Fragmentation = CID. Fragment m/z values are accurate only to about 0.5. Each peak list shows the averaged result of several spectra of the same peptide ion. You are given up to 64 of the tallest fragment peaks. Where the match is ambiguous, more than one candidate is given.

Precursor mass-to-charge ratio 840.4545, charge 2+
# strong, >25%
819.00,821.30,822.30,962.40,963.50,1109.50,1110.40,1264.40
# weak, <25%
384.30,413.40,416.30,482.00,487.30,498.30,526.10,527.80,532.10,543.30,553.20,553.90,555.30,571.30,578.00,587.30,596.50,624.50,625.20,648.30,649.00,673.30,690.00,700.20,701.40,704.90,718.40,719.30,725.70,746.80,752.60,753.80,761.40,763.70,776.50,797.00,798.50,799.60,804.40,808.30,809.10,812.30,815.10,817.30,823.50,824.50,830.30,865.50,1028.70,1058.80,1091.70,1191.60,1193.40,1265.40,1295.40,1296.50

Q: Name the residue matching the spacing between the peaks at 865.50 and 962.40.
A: A residue mass of 97.05, that of proline (P), matches the observed gap of 96.90.

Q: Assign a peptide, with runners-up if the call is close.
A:
* TGLLWFPLQHAPSGR | confident, 99%

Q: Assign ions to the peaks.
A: y4 (416.30); y5 (487.30); a5 (543.30); b5-H2O (553.20); y10 2+ (555.30); b5 (571.30); y11 2+ (648.30); b6-H2O (700.20); y12 2+ (704.90); b6 (718.40); b6 isotope (719.30); y13 2+ (761.40); y8 (865.50); y9 (962.40); y9 isotope (963.50); y10 (1109.50); y10 isotope (1110.40); b10 (1193.40); b11 (1264.40); b11 isotope (1265.40); y11 (1295.40); y11 isotope (1296.50)

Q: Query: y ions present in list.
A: y4, y5, y8, y9, y10, y11, y12 and y13.